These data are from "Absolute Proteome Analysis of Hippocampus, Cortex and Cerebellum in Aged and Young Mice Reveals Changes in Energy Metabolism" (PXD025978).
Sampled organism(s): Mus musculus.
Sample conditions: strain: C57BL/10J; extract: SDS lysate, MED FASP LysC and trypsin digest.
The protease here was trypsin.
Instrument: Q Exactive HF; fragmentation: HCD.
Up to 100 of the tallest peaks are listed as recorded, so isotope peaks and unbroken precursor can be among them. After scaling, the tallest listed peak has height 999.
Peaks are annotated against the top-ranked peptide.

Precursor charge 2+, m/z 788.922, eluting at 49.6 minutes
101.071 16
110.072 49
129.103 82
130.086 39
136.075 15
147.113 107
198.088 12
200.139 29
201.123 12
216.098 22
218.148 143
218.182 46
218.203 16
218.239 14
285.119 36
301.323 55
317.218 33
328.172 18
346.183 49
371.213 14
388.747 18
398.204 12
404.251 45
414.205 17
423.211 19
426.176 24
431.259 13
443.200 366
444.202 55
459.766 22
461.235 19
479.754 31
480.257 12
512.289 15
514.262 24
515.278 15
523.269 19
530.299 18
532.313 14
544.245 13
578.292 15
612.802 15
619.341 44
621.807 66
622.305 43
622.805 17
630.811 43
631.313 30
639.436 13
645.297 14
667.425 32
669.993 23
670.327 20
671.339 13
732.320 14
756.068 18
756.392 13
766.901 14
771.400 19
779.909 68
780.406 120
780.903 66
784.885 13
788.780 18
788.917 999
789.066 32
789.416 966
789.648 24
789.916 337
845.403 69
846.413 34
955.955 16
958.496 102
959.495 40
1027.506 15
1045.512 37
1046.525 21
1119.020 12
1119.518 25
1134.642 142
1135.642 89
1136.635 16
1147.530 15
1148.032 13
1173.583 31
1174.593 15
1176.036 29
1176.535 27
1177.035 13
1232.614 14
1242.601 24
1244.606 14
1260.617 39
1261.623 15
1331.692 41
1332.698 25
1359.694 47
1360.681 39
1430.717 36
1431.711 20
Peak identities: 101.071 imm Q; 129.103 y1-18; 130.086 y1-17; 147.113 y1; 198.088 int. SQ-18; 200.139 y2-18; 201.123 y2-17; 216.098 int. SQ; 218.148 y2; 317.218 y3; 328.172 b3; 404.251 y4; 414.205 b8-18(2+); 423.211 b8(2+); 426.176 b4-17; 443.200 b4; 444.202 b4 isotope; 479.754 b9(2+); 480.257 b9(2+) isotope; 514.262 b10-18(2+); 515.278 y5-17; 523.269 b10(2+); 532.313 y5; 544.245 b5; 578.292 b11-18(2+); 619.341 y6; 621.807 b12-18(2+); 622.305 b12-18(2+) isotope; 622.805 b12-18(2+) 2nd isotope; 630.811 b12(2+); 631.313 b12(2+) isotope; 645.297 b6; 671.339 b13-18(2+); 732.320 b7; 779.909 p-18(2+); 780.406 p-17(2+); 780.903 p-17(2+) isotope; 788.917 p(2+); 789.416 p(2+) isotope; 789.916 p(2+) 2nd isotope; 845.403 b8; 846.413 b8 isotope; 958.496 b9; 959.495 b9 isotope; 1027.506 b10-18; 1045.512 b10; 1134.642 y11; 1135.642 y11 isotope; 1173.583 b11; 1174.593 b11 isotope; 1232.614 y12-17; 1242.601 b12-18; 1260.617 b12; 1261.623 b12 isotope; 1331.692 a13; 1332.698 a13 isotope; 1359.694 b13; 1430.717 b14; 1431.711 b14 isotope
Sequence: RGNN[Deamidated]TTSLLSQSVAK
Reliability: very high
Elemental formula: C64H113N21O25 | Bond coverage: 12 of 14 | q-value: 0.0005 | Species: Mus musculus | Order not shown by the fragments: R1-N3